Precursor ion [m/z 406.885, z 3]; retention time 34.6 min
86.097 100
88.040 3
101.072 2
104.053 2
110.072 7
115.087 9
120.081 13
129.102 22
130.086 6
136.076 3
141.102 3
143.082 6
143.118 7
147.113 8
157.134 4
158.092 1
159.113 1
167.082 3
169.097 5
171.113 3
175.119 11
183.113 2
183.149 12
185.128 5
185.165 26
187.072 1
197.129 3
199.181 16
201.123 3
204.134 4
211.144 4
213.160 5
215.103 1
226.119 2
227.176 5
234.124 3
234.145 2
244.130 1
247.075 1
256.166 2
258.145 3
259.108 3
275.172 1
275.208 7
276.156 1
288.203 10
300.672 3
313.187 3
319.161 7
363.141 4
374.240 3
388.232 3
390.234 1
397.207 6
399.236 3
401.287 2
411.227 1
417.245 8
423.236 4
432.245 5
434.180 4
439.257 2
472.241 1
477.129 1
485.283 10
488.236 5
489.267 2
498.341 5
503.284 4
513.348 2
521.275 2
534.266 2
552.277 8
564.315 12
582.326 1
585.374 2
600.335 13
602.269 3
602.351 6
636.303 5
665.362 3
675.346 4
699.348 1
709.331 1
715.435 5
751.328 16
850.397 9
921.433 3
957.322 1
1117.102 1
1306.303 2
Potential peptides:
1. LLAAVDDMDKK, probability 99%
Modifications: none
Intensity explained: 39%
Bond coverage: 9 of 10
Organism: Schistosoma mansoni
Fragment annotation:
L/I immonium: 86.097
D immonium: 88.040
M immonium: 104.053
y1-H2O: 129.102
y1-NH3: 130.086
y1: 147.113
a2: 199.181
b2: 227.176
internal LAA: 256.166
y2: 275.208
y3: 390.234
internal DDMD: 477.129
y4: 521.275
y5: 636.303
y6: 751.328
y7: 850.397
y8: 921.433

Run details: The sample material stems from Schistosoma mansoni. Experimental condition: material: esophageal fragment; time: adult, 45 days after mouse infection. Protein digestion was performed with trypsin.